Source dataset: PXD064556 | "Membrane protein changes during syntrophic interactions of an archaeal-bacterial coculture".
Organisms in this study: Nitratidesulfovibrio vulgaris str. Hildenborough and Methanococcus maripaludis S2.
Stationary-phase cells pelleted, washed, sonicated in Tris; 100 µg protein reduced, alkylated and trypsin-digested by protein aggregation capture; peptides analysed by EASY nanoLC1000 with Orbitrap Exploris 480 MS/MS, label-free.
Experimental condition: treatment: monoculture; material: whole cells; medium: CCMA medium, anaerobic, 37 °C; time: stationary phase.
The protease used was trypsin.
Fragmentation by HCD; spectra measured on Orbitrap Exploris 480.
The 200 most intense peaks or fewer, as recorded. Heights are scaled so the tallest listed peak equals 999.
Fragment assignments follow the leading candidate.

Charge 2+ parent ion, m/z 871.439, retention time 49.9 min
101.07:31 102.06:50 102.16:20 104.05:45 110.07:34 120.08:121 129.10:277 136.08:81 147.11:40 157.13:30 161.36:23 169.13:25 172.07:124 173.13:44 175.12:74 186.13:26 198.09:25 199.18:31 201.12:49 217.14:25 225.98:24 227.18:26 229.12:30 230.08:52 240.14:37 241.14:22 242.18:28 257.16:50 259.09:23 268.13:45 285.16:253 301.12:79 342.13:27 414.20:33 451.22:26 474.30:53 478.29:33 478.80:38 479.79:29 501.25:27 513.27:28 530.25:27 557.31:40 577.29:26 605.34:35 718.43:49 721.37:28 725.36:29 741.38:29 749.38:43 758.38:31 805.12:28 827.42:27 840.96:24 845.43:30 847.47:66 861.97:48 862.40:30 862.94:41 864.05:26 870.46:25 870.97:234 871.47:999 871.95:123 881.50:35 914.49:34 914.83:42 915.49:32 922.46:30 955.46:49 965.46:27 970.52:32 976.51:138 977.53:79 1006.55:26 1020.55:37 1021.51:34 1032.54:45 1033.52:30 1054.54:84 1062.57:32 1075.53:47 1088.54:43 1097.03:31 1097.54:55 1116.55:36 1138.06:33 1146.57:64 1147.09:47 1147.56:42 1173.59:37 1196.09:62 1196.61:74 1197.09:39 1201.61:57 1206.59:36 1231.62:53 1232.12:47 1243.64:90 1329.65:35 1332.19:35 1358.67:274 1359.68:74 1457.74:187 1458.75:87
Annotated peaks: y1 +R = 175.12, y4 +SVL = 474.30, y5 +M = 605.34, y6 +L = 718.43, y7 +E = 847.47, y8 +E = 976.51, y11 +N(-nh3)AV = 1243.64, y12 +D = 1358.67, y13 +V = 1457.74, b2 +NG = 172.07, b3 +L = 285.16, b3-NH3 = 268.13, a3 = 257.16, p-NH3^2 = 862.94, imm. E = 102.06, imm. M = 104.05, y13 isotope = 1458.75
Sequences that fit:
1. NGLVDN(-nh3)AVEELMSVLR (very low)
Precursor neutral mass: 1740.863 Da